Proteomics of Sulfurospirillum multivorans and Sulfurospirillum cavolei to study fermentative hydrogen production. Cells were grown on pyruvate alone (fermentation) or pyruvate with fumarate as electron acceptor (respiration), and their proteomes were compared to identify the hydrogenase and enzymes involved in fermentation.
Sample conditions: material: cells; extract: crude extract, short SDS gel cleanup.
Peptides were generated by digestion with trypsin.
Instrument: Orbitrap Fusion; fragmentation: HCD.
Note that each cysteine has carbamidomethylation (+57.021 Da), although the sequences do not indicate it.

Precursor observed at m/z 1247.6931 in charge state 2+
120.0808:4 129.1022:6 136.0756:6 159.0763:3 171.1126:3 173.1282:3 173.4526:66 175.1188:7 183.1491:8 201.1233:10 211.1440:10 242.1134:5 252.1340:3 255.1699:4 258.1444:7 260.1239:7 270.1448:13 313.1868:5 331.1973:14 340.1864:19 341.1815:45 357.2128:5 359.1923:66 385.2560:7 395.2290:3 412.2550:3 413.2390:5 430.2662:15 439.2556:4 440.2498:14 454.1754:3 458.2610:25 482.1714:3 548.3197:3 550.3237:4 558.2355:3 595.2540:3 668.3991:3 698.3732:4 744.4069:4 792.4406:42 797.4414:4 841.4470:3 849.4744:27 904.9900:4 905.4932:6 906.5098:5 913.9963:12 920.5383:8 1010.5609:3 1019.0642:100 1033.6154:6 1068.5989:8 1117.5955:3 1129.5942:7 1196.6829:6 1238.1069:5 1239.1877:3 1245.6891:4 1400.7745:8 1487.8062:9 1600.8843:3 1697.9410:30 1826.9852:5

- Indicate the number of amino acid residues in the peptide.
  22 residues in total.

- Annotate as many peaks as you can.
  immonium F 120.0808, immonium Y 136.0756, int SA 159.0763, int AV 171.1126, a2 173.1282, y1 175.1188, int PI-CO 183.1491, b2 201.1233, int PI 211.1440, int TSA-H2O 242.1134, int SAV 258.1444, int TSA 260.1239, b3-H2O 270.1448, a4 331.1973, int PIE 340.1864, b4-H2O 341.1815, b4 359.1923, y3 385.2560, a5 430.2662, int VPIE 439.2556, b5-H2O 440.2498, b5 458.2610, y4 548.3197, int PIEPI 550.3237, b7 668.3991, y12++ 744.4069, y6 792.4406, b8 797.4414, y14++ 849.4744, y15-H2O++ 904.9900, y15-H2O++ iso1 905.4932, y15++ 913.9963, y7 920.5383, y17++ 1019.0642, y8 1033.6154, y18++ 1068.5989, y9 1196.6829, prec-NH3++ 1239.1877, y11 1400.7745, y12 1487.8062, y13 1600.8843, y14 1697.9410, y15 1826.9852

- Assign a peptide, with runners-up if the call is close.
  VTSAVPIEPISGFYLKPFYPLR
How sure: 0.99

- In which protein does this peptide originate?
  Periplasmic peptidase (SMUL_0321, A0AA86DX51, Sulfurospirillum multivorans), residues 290 to 311.

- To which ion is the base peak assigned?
  m/z 1019.0642 is assigned as y17++, that is, the last 17 residues (PIEPISGFYLKPFYPLR), charge 2+.